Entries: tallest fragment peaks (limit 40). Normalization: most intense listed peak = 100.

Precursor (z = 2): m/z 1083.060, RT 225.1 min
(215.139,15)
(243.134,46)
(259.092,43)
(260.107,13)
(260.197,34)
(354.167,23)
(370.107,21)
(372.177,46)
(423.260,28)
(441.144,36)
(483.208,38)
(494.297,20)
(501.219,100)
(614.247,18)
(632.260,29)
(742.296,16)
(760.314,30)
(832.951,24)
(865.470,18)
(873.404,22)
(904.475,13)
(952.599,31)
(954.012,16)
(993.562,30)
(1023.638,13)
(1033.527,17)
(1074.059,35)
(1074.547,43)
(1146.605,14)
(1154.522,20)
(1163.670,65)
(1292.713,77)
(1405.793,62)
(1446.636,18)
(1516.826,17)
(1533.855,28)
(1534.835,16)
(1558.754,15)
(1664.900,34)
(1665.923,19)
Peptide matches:
  (ac)-TDLEMQIEGLKEELAYLK (confidence 0.99)
PTMs: acetylation on the N-terminus
Chemical formula: C96H157N21O33S
Bonds covered: 12 of 17
Protein: Keratin, type I cytoskeletal 19 (KRT19, P08727)
Location: 198-215
Measured neutral mass: 2164.105 Da
Peak identities: b4 = 501.22 | y11 = 1292.71 | y10 = 1163.67 | y12 = 1405.79 | b3 = 372.18 | internal-LE = 243.13 | parent-NH3^2+ = 1074.55 | b2 = 259.09 | b4-H2O = 483.21 | parent-H2O^2+ = 1074.06 | y14 = 1664.90 | y2 = 260.20 | b6 = 760.31 | y8 = 993.56 | b5 = 632.26 | y13 = 1533.86 | y3 = 423.26 | y14^2+ = 832.95 | b3-H2O = 354.17 | b7 = 873.40 | y4 = 494.30 | b5-H2O = 614.25 | y7 = 865.47 | y13-NH3 = 1516.83 | y16^2+ = 954.01 | internal-LE-CO = 215.14 | internal-MQ = 260.11

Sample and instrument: The sample analysed here came from Homo sapiens. Sample conditions: strain: OVISE; material: cultured cells; genotype: ARID1A mutant with tet-inducible wild-type ARID1A; treatment: vehicle (DMSO); time: 96 h; medium: RPMI 1640 with 10% fetal calf serum. Digestion: trypsin. Dissociation method: HCD.